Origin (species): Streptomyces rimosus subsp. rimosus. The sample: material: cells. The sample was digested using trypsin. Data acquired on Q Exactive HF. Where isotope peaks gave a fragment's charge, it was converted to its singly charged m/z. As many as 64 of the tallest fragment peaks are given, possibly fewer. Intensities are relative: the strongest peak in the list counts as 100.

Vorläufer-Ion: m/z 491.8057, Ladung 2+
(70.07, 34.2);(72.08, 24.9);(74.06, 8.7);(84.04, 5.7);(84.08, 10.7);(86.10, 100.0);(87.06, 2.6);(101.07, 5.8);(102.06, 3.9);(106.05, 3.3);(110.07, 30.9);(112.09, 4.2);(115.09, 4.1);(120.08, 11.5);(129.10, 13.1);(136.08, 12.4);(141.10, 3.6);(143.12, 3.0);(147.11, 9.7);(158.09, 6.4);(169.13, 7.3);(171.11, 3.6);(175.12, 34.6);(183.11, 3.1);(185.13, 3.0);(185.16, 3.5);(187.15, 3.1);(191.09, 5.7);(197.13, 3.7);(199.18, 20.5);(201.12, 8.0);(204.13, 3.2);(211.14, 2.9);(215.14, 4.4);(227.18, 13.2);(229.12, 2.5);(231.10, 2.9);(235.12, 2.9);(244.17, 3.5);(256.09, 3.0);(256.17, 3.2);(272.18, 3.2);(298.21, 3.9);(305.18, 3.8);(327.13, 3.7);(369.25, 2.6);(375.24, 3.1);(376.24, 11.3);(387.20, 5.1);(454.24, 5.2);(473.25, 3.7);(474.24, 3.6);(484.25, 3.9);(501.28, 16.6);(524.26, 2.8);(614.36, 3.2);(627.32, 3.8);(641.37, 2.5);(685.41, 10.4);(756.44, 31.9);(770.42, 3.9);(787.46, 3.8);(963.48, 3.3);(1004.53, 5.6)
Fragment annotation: 86.10 is imm(L/I); 175.12 is y1; 70.07 is imm(P); 756.44 is y7; 199.18 is a2; 501.28 is y4; 227.18 is b2; 685.41 is y6; 74.06 is imm(T); 158.09 is y1-NH3; 101.07 is imm(Q); 84.04 is imm(Q-NH3); 387.20 is y3-NH3; 112.09 is imm(R-NH3); 484.25 is y4-NH3; 298.21 is b3; 614.36 is y5; 256.17 is int. LAA; 185.13 is int. LA; 211.14 is int. LP; 369.25 is b4
Likeliest peptide: LLAALPQTR 0.99
Elemental formula: C44H79N13O12
Calculated monoisotopic mass: 981.5971 Da
Precursor mass error: -0.3 ppm
Species: Streptomyces rimosus
Precursor neutral mass: 981.597 Da